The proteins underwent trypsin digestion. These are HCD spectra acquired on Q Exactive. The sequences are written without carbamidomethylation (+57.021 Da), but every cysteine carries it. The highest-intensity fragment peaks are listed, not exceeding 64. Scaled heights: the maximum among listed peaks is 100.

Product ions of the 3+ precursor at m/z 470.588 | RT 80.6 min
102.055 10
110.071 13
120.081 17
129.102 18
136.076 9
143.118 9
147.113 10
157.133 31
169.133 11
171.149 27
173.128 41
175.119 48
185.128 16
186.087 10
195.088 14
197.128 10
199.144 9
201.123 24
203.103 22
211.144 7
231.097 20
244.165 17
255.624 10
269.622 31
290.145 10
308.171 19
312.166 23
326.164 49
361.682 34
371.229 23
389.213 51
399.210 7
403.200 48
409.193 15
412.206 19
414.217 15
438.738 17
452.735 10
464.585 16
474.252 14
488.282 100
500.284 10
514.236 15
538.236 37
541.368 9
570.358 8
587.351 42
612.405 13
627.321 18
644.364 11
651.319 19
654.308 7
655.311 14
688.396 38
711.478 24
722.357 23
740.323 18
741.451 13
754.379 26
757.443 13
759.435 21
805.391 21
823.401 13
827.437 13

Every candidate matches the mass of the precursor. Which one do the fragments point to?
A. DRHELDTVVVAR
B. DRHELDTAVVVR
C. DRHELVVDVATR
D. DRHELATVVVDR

Answer D: DRHELATVVVDR.

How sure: very high
Assignments: 488.282: y4 | 389.213: y3 | 326.164: b5(2+) | 403.200: b7-18(2+) | 175.119: y1 | 587.351: y5 | 173.128: int. TV-28 | 688.396: y6 | 538.236: b4 | 361.682: b6(2+) | 157.133: int. LA-28 | 269.622: b4(2+) | 171.149: int. VV-28 | 201.123: int. TV | 722.357: b6 | 371.229: int. ATVV | 805.391: b7-18 | 759.435: y7 | 412.206: b7(2+) | 651.319: b5 | 464.585: p-18(3+) | 185.128: int. LA | 409.193: b3 | 110.071: Imm-H | 823.401: b7 | 290.145: y2 | 102.055: Imm-E | 452.735: b8-18(2+) | 199.144: int. VV